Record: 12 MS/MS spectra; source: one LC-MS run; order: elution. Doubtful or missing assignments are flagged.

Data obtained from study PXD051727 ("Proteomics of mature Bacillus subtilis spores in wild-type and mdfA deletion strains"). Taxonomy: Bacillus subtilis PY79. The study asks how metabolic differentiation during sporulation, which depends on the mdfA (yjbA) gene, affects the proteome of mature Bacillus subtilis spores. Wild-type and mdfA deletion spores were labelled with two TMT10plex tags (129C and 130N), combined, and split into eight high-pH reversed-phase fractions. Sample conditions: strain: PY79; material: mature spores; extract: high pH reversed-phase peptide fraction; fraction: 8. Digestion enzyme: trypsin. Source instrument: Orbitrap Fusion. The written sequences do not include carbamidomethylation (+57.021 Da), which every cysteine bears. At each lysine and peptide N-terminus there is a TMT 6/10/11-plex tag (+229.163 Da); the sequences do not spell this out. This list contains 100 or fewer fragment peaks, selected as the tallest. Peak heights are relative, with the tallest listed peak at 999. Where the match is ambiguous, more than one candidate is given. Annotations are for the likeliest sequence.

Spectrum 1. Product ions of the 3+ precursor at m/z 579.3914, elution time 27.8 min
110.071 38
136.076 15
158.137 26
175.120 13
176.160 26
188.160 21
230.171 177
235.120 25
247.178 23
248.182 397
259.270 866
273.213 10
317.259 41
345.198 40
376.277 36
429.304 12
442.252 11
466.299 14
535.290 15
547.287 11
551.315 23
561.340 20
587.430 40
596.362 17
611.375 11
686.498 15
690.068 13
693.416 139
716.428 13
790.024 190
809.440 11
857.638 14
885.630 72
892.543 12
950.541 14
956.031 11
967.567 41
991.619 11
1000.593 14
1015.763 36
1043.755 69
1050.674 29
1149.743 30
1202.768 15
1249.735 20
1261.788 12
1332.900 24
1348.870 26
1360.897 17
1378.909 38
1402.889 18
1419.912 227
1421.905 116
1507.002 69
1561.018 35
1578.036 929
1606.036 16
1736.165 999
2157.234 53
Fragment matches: 376.277 = y1 +K | 596.362 = y3 +GY | 693.416 = y4 +P | 1050.674 = y5 +K | 1149.743 = y6 +V | 587.430 = b1 +K | 686.498 = b2 +V | 1043.755 = b3 +K | 1360.897 = b6 +PGY | 1015.763 = a3 | 1332.900 = a6 | 1736.165 = p | 136.076 = immonium Y | 230.171 = cleaved tag
Leading candidate: KVKPGYK 0.90
Modifications: only the fixed ones

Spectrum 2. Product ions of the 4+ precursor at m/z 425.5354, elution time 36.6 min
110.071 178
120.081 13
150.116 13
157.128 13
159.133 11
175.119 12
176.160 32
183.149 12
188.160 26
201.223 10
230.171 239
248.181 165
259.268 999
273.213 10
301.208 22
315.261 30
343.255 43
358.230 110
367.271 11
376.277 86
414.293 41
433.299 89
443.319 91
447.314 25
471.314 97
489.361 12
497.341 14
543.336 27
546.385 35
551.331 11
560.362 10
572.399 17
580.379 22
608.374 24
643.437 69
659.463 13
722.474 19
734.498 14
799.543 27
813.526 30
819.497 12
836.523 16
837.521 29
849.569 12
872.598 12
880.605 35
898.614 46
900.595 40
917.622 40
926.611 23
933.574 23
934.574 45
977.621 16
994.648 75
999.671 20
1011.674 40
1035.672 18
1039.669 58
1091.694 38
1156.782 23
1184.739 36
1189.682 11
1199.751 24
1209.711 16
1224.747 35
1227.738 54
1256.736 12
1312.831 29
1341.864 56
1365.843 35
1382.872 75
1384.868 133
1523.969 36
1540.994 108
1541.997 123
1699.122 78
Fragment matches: 376.277 = y1 +K | 433.299 = y2 +G | 546.385 = y3 +L | 643.437 = y4 +P | 799.543 = y5 +R | 343.255 = b1 +L | 414.293 = b2 +A | 543.336 = b3 +E | 900.595 = b4 +K | 1039.669 = b5-17 | 315.261 = a1 | 872.598 = a4 | 1699.122 = p | 230.171 = cleaved tag
Leading candidate: LAEKRPLGK 0.90
Modifications: only the fixed ones

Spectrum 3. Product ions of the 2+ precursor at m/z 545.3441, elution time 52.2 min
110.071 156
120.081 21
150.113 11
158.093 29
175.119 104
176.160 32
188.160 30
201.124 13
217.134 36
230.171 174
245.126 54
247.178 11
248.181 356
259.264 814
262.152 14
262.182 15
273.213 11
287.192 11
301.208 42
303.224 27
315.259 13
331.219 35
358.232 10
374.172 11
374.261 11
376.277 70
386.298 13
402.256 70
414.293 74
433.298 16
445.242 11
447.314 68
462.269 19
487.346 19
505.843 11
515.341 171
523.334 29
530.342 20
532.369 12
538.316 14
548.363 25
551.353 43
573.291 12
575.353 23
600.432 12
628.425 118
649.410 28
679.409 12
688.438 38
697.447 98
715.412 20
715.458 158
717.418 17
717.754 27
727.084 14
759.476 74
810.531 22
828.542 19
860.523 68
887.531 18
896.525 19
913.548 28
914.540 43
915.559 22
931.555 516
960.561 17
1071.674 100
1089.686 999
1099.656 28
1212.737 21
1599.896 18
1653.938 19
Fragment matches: 175.119 = y1 +R | 262.152 = y2 +S | 462.269 = y4 +SL | 575.353 = y5 +I | 688.438 = y6 +L | 759.476 = y7 +A | 331.219 = b1 +T | 402.256 = b2 +A | 515.341 = b3 +L | 628.425 = b4 +I | 715.458 = b5 +S | 828.542 = b6 +L | 158.093 = y1-17 | 245.126 = y2-17 | 445.242 = y4-17 | 697.447 = b5-18 | 810.531 = b6-18 | 303.224 = a1 | 374.261 = a2 | 487.346 = a3 | 600.432 = a4 | 1089.686 = p | 230.171 = cleaved tag
Leading candidate: TALISLSR 0.99
Modifications: only the fixed ones

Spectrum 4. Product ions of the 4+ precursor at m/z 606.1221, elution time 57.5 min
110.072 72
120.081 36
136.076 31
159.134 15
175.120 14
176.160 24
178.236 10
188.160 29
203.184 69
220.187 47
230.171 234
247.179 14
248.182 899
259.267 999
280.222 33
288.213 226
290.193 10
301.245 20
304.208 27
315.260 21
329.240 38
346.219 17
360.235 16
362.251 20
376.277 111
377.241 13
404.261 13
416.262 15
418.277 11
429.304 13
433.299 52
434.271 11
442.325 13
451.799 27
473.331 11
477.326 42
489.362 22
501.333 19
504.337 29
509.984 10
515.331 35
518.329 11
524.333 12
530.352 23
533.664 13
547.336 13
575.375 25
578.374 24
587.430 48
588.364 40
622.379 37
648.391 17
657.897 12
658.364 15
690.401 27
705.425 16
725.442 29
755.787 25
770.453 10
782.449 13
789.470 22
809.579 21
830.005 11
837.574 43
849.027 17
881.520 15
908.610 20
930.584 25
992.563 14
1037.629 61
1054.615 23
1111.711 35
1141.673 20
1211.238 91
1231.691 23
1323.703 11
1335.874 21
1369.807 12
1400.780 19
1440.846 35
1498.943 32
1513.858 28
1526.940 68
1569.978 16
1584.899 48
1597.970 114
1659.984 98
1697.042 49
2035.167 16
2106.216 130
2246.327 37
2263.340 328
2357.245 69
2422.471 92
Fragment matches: 376.277 = y1 +K | 477.326 = y2 +T | 578.374 = y3 +T | 725.442 = y4 +F | 587.430 = b1 +K | 1526.940 = b7 | 1597.970 = b8 +A | 1697.042 = b9 +V | 849.027 = b9^2+ | 1498.943 = a7 | 1569.978 = a8 | 1211.238 = p^2+ | 120.081 = immonium F | 136.076 = immonium Y | 230.171 = cleaved tag
Leading candidate: KGFNKTYAVFTTK 0.90
Modifications: only the fixed ones

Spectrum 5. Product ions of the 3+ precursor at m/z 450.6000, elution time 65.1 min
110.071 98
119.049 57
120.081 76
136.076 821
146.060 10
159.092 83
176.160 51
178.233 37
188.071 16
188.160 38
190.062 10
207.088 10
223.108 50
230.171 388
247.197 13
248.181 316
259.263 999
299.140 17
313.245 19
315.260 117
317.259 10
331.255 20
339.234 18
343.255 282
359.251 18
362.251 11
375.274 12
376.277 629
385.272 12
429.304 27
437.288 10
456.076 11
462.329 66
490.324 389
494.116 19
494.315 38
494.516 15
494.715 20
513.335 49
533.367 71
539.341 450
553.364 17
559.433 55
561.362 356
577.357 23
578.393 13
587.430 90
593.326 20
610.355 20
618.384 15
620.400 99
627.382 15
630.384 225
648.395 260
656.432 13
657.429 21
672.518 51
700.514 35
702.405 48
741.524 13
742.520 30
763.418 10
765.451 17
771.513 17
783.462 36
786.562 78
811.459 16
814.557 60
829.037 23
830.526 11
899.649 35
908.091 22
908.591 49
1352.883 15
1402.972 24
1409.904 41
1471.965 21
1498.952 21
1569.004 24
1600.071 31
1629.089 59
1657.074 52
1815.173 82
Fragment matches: 376.277 = y1 +K | 539.341 = y2 +Y | 702.405 = y3 +Y | 343.255 = b1 +L | 490.324 = b2 +F | 561.362 = b3 +A | 648.395 = b4 +S | 811.459 = b5 +Y | 359.251 = y1-17 | 630.384 = b4-18 | 315.260 = a1 | 462.329 = a2 | 533.367 = a3 | 620.400 = a4 | 783.462 = a5 | 120.081 = immonium F | 136.076 = immonium Y | 230.171 = cleaved tag
Leading candidate: LFASYYK 0.99
Modifications: only the fixed ones

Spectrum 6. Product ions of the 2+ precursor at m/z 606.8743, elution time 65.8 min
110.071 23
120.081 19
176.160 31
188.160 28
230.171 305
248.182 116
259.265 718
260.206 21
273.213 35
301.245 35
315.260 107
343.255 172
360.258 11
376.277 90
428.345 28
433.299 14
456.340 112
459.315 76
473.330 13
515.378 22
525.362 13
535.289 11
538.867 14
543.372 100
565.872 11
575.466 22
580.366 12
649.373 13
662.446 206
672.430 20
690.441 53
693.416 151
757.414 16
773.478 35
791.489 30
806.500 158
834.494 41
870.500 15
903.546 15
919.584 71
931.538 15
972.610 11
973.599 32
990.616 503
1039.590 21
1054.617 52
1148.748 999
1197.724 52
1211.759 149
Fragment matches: 757.414 = y7 | 870.500 = y8 +L | 343.255 = b1 +L | 456.340 = b2 +L | 315.260 = a1 | 428.345 = a2 | 110.071 = immonium H | 120.081 = immonium F | 230.171 = cleaved tag
Leading candidate: LLGAGFLHR 0.90
Modifications: only the fixed ones

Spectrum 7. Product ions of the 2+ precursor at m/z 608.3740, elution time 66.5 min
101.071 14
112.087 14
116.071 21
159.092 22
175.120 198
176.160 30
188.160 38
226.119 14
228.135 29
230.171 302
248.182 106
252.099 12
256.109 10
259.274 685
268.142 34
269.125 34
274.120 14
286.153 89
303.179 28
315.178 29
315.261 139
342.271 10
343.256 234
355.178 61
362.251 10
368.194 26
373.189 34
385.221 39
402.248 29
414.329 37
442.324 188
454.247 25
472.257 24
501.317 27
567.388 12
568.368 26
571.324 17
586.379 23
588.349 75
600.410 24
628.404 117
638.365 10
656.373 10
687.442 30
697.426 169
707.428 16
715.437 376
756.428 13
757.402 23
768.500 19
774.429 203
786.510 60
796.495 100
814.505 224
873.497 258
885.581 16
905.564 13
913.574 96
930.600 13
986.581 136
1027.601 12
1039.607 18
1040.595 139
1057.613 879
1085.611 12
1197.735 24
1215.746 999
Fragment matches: 175.120 = y1 +R | 303.179 = y2 +Q | 402.248 = y3 +V | 501.317 = y4 +V | 588.349 = y5 +S | 774.429 = y6 +W | 873.497 = y7 +V | 343.256 = b1 +L | 442.324 = b2 +V | 628.404 = b3 +W | 715.437 = b4 +S | 814.505 = b5 +V | 913.574 = b6 +V | 286.153 = y2-17 | 385.221 = y3-17 | 571.324 = y5-17 | 757.402 = y6-17 | 697.426 = b4-18 | 796.495 = b5-18 | 315.261 = a1 | 414.329 = a2 | 600.410 = a3 | 687.442 = a4 | 786.510 = a5 | 885.581 = a6 | 1215.746 = p | 228.135 = internal-VQ | 256.109 = internal-WS-18 | 274.120 = internal-WS | 355.178 = internal-VWS-18 | 373.189 = internal-VWS | 472.257 = internal-VWSV | 101.071 = immonium Q | 112.087 = immonium R-17 | 159.092 = immonium W | 230.171 = cleaved tag
Leading candidate: LVWSVVQR 0.99
Modifications: only the fixed ones

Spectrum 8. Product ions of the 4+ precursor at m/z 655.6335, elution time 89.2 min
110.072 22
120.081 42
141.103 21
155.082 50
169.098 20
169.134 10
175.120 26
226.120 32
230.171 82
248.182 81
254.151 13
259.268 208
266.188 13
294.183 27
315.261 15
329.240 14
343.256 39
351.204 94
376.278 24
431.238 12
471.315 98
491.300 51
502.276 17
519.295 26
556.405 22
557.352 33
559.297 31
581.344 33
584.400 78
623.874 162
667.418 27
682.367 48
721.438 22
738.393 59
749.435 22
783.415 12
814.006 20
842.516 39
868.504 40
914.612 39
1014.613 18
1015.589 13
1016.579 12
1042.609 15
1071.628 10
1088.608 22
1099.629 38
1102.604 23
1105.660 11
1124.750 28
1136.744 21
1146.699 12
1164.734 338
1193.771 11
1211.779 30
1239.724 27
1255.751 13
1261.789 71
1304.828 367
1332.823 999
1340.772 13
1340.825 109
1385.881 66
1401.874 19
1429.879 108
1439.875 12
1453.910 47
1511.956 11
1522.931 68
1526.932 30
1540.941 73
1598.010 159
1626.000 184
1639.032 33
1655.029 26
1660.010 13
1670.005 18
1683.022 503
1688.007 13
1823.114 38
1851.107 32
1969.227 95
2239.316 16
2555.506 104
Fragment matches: 175.120 = y1 +R | 431.238 = y5 | 502.276 = y6 +A | 559.297 = y7 +G | 329.240 = b1 +V | 557.352 = b3 +LD | 914.612 = b4 +K | 1124.750 = b6 +PI | 1211.779 = b7 +S | 1340.825 = b8 +E | 1453.910 = b9 +L | 1540.941 = b10 +S | 1688.007 = b11 +F | 868.504 = y10-64 | 1102.604 = y12-64 | 1193.771 = b7-18 | 1522.931 = b10-18 | 1670.005 = b11-18 | 2239.316 = b18-64 | 1660.010 = a11 | 120.081 = immonium F | 230.171 = cleaved tag
Leading candidate: VLDKPISELSFLM[Oxidation]IGAGGAAR 0.90
Modifications: oxidation on M13

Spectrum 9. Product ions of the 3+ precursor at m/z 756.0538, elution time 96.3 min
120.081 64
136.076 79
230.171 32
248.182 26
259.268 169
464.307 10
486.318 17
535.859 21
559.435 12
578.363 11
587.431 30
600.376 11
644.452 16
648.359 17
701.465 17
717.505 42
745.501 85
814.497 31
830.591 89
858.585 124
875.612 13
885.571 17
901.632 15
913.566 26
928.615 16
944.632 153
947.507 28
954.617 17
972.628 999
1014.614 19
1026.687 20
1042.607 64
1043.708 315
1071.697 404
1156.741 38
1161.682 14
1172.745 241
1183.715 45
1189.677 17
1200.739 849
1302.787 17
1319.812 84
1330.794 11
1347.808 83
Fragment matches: 648.359 = b4 | 947.507 = b7 +LAD | 120.081 = immonium F | 136.076 = immonium Y | 230.171 = cleaved tag
Leading candidate: AFAELADVYVNDAFGAAHR 0.60

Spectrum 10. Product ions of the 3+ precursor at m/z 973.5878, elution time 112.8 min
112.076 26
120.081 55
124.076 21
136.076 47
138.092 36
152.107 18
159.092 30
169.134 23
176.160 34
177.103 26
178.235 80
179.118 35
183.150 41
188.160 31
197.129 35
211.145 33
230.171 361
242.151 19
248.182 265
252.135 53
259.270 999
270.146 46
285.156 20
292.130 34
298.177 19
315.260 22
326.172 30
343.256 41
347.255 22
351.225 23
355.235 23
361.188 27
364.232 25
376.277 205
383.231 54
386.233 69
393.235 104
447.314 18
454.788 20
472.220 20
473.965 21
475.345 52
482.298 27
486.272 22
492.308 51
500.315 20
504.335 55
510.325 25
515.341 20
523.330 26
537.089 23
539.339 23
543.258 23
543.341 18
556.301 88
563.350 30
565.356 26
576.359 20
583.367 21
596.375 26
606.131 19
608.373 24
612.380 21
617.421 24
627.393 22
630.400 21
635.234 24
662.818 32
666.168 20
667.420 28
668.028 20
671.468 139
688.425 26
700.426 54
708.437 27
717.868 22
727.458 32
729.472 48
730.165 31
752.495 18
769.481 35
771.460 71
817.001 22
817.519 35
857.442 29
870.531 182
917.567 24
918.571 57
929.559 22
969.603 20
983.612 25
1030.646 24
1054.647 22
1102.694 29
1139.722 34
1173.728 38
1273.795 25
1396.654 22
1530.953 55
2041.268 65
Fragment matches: 376.277 = y1 +K | 475.345 = y2 +V | 671.468 = y4 +PV | 769.481 = y12^2+ | 515.341 = b3 +TAL | 700.426 = b5 +AN | 771.460 = b6 +A | 870.531 = b7 +V | 983.612 = b8 +I | 1054.647 = b9 +A | 230.171 = cleaved tag
Leading candidate: TALANAVIAAAANIDQLGNIIPVVK 0.90
Modifications: only the fixed ones

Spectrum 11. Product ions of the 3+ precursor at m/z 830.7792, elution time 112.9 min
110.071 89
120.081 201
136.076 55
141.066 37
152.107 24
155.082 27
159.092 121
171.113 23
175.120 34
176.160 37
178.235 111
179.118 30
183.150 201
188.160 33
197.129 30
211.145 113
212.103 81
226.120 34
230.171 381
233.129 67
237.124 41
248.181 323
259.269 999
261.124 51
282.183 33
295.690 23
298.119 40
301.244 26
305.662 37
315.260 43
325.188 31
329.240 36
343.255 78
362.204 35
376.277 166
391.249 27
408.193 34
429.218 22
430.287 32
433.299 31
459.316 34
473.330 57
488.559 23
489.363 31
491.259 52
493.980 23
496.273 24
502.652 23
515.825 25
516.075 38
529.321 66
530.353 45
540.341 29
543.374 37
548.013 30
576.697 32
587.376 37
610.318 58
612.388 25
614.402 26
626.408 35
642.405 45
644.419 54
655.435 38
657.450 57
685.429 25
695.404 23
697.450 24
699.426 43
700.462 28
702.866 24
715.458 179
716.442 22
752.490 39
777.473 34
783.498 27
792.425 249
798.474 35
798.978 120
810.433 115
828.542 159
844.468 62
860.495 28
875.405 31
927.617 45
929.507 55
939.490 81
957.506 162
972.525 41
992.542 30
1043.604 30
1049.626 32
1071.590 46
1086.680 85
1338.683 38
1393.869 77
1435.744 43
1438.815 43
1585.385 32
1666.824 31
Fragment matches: 175.120 = y1 +R | 491.259 = y5 | 329.240 = b1 +V | 430.287 = b2 +T | 543.374 = b3 +I | 644.419 = b4 +T | 715.458 = b5 +A | 828.542 = b6 +L | 927.617 = b7 +V | 875.405 = y8-64 | 626.408 = b4-18 | 697.450 = b5-18 | 301.244 = a1 | 159.092 = immonium W | 230.171 = cleaved tag
Leading candidate: VTITALVPPLAM[Oxidation]VWM[Oxidation]DAASSR 0.90
Modifications: oxidation on M12 and oxidation on M15

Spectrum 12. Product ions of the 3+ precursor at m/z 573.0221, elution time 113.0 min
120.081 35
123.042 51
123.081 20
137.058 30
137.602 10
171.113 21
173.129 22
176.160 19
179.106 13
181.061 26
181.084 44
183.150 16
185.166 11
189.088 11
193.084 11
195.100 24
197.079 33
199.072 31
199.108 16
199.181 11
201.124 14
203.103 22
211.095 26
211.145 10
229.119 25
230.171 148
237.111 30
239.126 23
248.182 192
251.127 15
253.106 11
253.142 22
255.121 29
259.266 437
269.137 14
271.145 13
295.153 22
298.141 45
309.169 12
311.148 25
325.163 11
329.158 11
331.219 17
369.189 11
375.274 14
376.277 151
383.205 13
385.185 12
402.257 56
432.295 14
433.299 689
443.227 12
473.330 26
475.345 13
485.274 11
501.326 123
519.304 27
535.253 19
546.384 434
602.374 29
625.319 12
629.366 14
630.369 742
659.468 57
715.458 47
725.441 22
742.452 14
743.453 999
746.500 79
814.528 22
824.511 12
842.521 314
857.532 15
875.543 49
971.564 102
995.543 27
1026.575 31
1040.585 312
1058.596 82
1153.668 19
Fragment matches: 376.277 = y1 +K | 433.299 = y2 +G | 546.384 = y3 +L | 659.468 = y4 +L | 746.500 = y5 +S | 875.543 = y6 +E | 331.219 = b1 +T | 402.257 = b2 +A | 501.326 = b3 +V | 630.369 = b4 +E | 743.453 = b5 +L | 842.521 = b6 +V | 971.564 = b7 +E | 1058.596 = b8 +S | 857.532 = y6-18 | 725.441 = b5-18 | 824.511 = b6-18 | 1040.585 = b8-18 | 1153.668 = b9-18 | 473.330 = a3 | 602.374 = a4 | 715.458 = a5 | 814.528 = a6 | 171.113 = internal-AV | 173.129 = internal-SL-28 | 201.124 = internal-SL | 229.119 = internal-VE | 230.171 = cleaved tag
Leading candidate: TAVELVESLLGK 0.99
Modifications: only the fixed ones